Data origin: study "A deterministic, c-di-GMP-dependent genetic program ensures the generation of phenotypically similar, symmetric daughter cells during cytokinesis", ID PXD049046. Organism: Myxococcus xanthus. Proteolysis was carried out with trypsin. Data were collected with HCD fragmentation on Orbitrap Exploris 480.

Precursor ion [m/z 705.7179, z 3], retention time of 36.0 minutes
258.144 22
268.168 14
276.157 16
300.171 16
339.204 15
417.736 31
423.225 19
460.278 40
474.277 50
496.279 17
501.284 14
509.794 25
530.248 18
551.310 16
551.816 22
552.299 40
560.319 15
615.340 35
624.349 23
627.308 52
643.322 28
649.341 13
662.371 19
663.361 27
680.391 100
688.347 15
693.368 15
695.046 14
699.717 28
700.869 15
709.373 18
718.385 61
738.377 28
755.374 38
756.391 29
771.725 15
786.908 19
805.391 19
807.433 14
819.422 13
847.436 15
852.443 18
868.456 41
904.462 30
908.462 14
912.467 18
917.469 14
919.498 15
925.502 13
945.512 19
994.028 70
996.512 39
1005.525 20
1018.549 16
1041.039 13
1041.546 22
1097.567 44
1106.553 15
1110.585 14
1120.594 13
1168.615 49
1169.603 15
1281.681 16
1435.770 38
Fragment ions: 258.144 y2-H2O; 268.168 int. PGL; 276.157 y2; 339.204 int. PGLA; 417.736 b8 2+; 423.225 y3; 474.277 b9 2+; 501.284 b10-NH3 2+; 509.794 b10 2+; 551.310 b11-H2O 2+; 551.816 b11-NH3 2+; 560.319 b11 2+; 615.340 b12-H2O 2+; 624.349 b12 2+; 627.308 y5; 662.371 b6-H2O; 663.361 b6-NH3; 680.391 b6; 699.717 precursor-H2O 3+; 709.373 y13-H2O 2+; 718.385 y13 2+; 755.374 y6; 786.908 y14 2+; 868.456 y7; 908.462 y16-NH3 2+; 945.512 y17 2+; 994.028 y18 2+; 996.512 y8; 1097.567 y9; 1168.615 y10; 1281.681 y11; 1435.770 y13
ID: KPGFIHPGLATQLQGFFEK
Probability: 0.50
Also possible: KPGFLHPGLATQLQGFFEK (confidence 0.50)
The I/L forms fit the peaks equally well.